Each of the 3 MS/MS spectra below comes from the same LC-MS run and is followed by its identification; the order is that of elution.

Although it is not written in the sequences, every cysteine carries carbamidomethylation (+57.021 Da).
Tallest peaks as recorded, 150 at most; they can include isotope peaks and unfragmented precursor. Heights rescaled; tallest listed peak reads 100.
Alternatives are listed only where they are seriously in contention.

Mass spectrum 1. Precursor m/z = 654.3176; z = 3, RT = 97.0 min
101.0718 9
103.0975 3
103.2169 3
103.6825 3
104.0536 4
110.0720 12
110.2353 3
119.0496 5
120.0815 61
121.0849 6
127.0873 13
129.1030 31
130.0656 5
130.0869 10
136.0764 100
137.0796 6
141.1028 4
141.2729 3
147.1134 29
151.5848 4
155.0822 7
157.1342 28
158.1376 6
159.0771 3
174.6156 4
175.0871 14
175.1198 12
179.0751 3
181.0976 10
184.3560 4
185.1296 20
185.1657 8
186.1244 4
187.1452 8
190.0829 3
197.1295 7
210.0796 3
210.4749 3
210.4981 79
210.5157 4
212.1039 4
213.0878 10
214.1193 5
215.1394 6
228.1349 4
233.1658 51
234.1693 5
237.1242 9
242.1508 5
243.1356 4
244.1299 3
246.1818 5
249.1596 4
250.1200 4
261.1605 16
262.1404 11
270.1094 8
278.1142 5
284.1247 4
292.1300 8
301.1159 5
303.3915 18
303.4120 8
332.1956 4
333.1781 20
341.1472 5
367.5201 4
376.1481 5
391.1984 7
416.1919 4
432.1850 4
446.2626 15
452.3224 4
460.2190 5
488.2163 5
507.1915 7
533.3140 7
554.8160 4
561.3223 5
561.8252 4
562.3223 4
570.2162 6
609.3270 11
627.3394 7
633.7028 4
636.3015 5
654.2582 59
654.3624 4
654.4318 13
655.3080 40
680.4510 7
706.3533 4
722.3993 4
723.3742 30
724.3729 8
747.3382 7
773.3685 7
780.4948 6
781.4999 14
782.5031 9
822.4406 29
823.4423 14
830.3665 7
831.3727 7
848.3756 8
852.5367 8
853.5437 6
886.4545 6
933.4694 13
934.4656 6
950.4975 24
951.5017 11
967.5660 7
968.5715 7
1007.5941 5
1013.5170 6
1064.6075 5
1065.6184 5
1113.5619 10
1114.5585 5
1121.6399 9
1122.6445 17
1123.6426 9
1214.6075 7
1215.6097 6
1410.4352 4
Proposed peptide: FIADDGQTYQVNYIADK (0.99)
Precursor error: +4.9 ppm; Intensity explained: 50%; Precursor neutral mass: 1959.931 Da
Peak assignments:
* 147.1134 = y1
* 262.1404 = y2
* 333.1781 = y3
* 446.2626 = y4
* 609.3270 = y5
* 723.3742 = y6
* 822.4406 = y7
* 950.4975 = y8
* 1113.5619 = y9
* 1214.6075 = y10
* 261.1605 = b2
* 332.1956 = b3
* 747.3382 = b7
* 848.3756 = b8
* 129.1030 = y1-H2O
* 130.0869 = y1-NH3
* 244.1299 = y2-H2O
* 933.4694 = y8-NH3
* 830.3665 = b8-H2O
* 233.1658 = a2
* 157.1342 = IA-CO internal
* 185.1296 = IA internal
* 186.1244 = VN-CO internal
* 214.1193 = VN internal
* 228.1349 = QV internal
* 250.1200 = NY-CO internal
* 278.1142 = NY internal
* 292.1300 = YQ internal
* 301.1159 = DGQ internal
* 391.1984 = YQV internal
* 101.0718 = Imm-Q
* 120.0815 = Imm-F
* 136.0764 = Imm-Y
* 121.0849 = Imm-F iso1
* 137.0796 = Imm-Y iso1
* 158.1376 = IA-CO internal iso1
* 234.1693 = a2 iso1
* 724.3729 = y6 iso1
* 823.4423 = y7 iso1
* 831.3727 = b8-H2O iso1
* 934.4656 = y8-NH3 iso1
* 951.5017 = y8 iso1
* 1114.5585 = y9 iso1
* 1215.6097 = y10 iso1

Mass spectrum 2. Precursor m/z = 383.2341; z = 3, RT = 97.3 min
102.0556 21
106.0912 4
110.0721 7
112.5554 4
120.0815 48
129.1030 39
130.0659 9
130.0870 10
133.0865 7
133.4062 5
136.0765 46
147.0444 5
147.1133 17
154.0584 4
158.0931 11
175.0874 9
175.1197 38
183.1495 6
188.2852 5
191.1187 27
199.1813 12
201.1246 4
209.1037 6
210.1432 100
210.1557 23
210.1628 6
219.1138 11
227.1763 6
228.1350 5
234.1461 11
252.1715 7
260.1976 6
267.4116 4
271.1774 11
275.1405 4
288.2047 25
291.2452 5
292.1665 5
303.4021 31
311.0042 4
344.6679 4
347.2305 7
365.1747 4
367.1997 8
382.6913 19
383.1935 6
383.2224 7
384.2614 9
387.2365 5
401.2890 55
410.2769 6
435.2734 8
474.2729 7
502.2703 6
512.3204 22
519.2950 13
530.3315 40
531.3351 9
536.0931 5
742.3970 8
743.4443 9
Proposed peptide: YKINVEILR (0.99)
Precursor error: +3.8 ppm; Intensity explained: 37%; Precursor neutral mass: 1146.680 Da
Peak assignments:
* 175.1197 = y1
* 288.2047 = y2
* 401.2890 = y3
* 530.3315 = y4
* 743.4443 = y6
* 292.1665 = b2
* 519.2950 = b4
* 158.0931 = y1-NH3
* 271.1774 = y2-NH3
* 512.3204 = y4-H2O
* 275.1405 = b2-NH3
* 387.2365 = b3-H2O
* 502.2703 = b4-NH3
* 102.0556 = Imm-E
* 136.0765 = Imm-Y
* 531.3351 = y4 iso1

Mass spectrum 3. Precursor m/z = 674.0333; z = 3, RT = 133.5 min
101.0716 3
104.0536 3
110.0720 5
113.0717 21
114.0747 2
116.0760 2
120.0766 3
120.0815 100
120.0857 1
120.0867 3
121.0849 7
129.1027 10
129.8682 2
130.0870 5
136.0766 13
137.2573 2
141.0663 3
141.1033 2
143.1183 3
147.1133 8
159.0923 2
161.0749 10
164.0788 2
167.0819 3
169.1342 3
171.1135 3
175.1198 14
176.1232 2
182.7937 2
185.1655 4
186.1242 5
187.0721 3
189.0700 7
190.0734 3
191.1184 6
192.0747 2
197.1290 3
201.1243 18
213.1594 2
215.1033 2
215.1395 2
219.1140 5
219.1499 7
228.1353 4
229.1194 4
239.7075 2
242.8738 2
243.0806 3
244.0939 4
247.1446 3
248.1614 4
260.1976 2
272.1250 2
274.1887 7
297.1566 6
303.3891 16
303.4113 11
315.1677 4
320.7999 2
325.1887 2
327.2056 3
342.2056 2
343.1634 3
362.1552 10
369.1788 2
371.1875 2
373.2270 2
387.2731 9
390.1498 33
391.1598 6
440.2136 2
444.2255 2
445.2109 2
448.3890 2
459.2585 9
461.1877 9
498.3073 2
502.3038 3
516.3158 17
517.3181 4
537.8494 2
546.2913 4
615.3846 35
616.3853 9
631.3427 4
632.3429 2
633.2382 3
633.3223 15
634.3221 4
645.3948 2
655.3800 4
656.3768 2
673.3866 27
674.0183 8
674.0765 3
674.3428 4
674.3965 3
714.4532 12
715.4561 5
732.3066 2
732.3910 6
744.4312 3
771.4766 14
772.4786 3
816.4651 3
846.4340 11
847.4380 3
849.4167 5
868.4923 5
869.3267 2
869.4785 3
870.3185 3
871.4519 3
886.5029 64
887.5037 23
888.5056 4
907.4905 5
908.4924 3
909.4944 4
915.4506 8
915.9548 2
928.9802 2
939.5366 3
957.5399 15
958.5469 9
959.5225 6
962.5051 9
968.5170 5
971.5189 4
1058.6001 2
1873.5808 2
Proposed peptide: VFGPVADYLVINVSSPNTK (0.99)
Precursor error: +5.1 ppm; Intensity explained: 26%; Precursor neutral mass: 2019.078 Da
Peak assignments:
* 147.1133 = y1
* 248.1614 = y2
* 459.2585 = y4
* 546.2913 = y5
* 633.3223 = y6
* 732.3910 = y7
* 846.4340 = y8
* 959.5225 = y9
* 247.1446 = b2
* 849.4167 = b8
* 962.5051 = b9
* 129.1027 = y1-H2O
* 130.0870 = y1-NH3
* 219.1499 = a2
* 272.1250 = SSP internal
* 325.1887 = GPVA internal
* 327.2056 = VIN internal
* 120.0815 = Imm-F
* 136.0766 = Imm-Y
* 121.0849 = Imm-F iso1
* 634.3221 = y6 iso1
* 847.4380 = y8 iso1

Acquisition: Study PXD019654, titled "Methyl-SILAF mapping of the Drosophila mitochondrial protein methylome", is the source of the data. The biological source of the sample is Drosophila melanogaster. Proteins were subjected to digestion with trypsin. Fragmentation | HCD.